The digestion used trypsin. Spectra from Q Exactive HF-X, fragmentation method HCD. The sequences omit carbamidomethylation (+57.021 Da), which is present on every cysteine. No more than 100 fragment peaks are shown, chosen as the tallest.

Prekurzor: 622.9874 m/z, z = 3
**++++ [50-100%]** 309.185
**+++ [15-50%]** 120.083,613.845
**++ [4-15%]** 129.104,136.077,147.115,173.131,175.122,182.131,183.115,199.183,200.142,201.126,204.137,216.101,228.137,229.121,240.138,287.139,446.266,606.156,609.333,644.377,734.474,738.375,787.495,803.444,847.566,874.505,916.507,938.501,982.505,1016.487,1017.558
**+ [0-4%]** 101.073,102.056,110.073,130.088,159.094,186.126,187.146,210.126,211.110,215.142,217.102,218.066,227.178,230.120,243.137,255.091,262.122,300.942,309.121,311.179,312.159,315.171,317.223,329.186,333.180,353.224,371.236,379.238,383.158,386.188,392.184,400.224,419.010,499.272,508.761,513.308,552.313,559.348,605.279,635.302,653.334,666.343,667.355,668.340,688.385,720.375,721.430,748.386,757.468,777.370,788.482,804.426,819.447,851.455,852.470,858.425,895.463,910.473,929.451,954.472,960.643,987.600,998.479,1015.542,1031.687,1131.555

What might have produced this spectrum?
- FTHISTGGGASLEYLEGK | firm

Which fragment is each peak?
- 102.06: Imm-E
- 110.07: Imm-H
- 120.08: Imm-F
- 129.10: y(1)-H2O
- 130.09: y(1)-NH3
- 136.08: Imm-Y
- 147.12: y(1)
- 186.13: y(2)-H2O
- 204.14: y(2)
- 315.17: y(3)-H2O
- 329.19: int. GASL
- 333.18: y(3)
- 386.19: b(3)
- 446.27: y(4)
- 499.27: b(4)
- 609.33: y(5)
- 720.38: y(6)-H2O
- 738.38: y(6)
- 851.46: y(7)
- 858.43: b(9)
- 929.45: b(10)
- 938.50: y(8)
- 998.48: b(11)-H2O
- 1016.49: b(11)
Likely co-fragmented peptide: TNAILLPHVIR, charge 2, m/z 623.89; its peaks: y(1) 175.12, b(2) 216.10, b(3) 287.14, b(4) 400.22, b(5) 513.31, y(6) 734.47, y(7) 847.57, y(8) 960.64, y(9) 1031.69